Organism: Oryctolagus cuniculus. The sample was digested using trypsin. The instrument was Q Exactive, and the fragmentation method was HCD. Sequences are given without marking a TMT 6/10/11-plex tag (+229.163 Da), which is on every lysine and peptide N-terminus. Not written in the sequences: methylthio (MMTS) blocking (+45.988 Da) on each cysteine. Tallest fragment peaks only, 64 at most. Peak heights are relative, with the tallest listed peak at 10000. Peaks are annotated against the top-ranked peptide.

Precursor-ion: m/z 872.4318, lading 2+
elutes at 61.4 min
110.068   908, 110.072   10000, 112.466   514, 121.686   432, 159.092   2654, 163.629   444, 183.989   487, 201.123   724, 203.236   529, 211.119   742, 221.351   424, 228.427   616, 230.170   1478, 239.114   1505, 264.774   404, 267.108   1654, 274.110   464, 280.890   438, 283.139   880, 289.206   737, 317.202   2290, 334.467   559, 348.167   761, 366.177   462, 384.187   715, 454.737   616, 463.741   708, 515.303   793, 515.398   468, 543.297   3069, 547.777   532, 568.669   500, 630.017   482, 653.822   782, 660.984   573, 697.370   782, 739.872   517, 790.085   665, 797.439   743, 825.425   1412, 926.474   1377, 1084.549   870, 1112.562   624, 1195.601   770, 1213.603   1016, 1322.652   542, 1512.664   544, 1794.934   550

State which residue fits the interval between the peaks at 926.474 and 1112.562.
For a gap of 186.088, the match is tryptophan (W), with residue mass 186.079.

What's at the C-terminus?
The residue is phenylalanine (F).

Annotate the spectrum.
  317.202 b1
  543.297 b3
  697.370 b5
  825.425 b6
  926.474 b7
  1112.562 b8
  1213.603 b9
  1195.601 b9-H2O
  289.206 a1
  515.303 a3
  797.439 a6
  211.119 internal TH-CO
  239.114 internal TH
  267.108 internal HE
  283.139 internal PGQ
  348.167 internal HEV-H2O
  366.177 internal HEV
  384.187 internal PGQT
  110.072 H immonium
  159.092 W immonium
  230.170 tag ion

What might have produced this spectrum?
{"SPEPGQTWTHEVF": 0.99}